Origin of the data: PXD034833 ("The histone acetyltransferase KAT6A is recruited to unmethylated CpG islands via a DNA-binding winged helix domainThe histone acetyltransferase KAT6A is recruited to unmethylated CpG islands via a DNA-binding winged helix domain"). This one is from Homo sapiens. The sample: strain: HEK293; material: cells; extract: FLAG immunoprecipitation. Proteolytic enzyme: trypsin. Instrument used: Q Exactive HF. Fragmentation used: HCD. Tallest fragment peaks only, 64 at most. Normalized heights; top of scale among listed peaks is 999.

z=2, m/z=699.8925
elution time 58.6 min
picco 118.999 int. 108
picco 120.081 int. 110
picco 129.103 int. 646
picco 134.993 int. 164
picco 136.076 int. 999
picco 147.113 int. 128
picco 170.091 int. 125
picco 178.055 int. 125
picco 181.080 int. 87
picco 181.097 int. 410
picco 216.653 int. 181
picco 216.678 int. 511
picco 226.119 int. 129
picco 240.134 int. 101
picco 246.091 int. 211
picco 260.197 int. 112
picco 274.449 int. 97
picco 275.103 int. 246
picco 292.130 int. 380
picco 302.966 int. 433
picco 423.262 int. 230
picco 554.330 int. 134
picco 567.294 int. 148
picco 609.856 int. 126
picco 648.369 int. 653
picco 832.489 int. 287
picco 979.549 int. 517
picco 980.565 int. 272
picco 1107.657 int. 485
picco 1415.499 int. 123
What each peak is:
y1 +K: 147.113
y2 +L: 260.197
y3 +Y: 423.262
y5 +PQ: 648.369
y7 +AL: 832.489
y8 +F: 979.549
y9 +K: 1107.657
y9(2+): 554.330
b2 +YQ: 292.130
b4 +KF: 567.294
y1-H2O: 129.103
y10-NH3(2+): 609.856
b2-NH3: 275.103
internal-PQ: 226.119
imm F: 120.081
imm Y: 136.076
Sequence: YQKFALPQYLK - near certain, 99%
Precursor mass error: -0.2 ppm
Matched intensity: 64%
Backbone bonds with an ion: 7 of 10
Source protein: Alpha-S2-casein (CSN1S2, P02663)
Taxon: Bos taurus
Observed mass: 1397.770 Da